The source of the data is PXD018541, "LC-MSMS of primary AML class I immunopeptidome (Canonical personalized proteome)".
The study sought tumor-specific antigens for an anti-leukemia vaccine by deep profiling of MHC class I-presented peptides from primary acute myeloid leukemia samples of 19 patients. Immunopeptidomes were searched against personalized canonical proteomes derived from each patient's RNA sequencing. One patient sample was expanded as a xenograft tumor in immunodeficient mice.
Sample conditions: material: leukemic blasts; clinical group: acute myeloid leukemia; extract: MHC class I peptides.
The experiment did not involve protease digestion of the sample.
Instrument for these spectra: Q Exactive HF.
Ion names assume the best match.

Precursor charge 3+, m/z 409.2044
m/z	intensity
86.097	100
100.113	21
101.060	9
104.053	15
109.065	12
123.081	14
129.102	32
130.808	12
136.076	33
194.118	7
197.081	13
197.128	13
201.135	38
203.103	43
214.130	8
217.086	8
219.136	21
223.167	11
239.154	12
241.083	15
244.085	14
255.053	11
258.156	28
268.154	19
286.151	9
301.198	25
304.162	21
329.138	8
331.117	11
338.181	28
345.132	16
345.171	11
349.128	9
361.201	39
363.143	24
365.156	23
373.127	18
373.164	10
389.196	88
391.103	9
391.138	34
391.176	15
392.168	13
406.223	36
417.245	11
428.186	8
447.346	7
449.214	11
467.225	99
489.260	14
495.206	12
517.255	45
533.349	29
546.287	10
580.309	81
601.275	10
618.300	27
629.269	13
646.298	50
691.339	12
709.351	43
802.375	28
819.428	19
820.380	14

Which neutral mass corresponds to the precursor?
First m/z − 1.00728, then × 3: 1224.591 Da.

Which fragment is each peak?
imm L/I at 86.097 | imm M at 104.053 | imm Y at 136.076 | b2 at 258.156 | int(ER) at 286.151 | y2 at 338.181 | a3 at 361.201 | b3 at 389.196 | y3-18 at 449.214 | y3 at 467.225 | a4 at 489.260 | b4 at 517.255 | y4 at 580.309 | a5 at 618.300 | b5-17 at 629.269 | b5 at 646.298 | y5-18 at 691.339 | y5 at 709.351 | y6-17 at 820.380

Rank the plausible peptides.
RTMQEIERY - almost certain, 99%

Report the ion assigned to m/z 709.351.
The signal at m/z 709.351 is annotated y5: the last 5 residues (EIERY), charge 1+.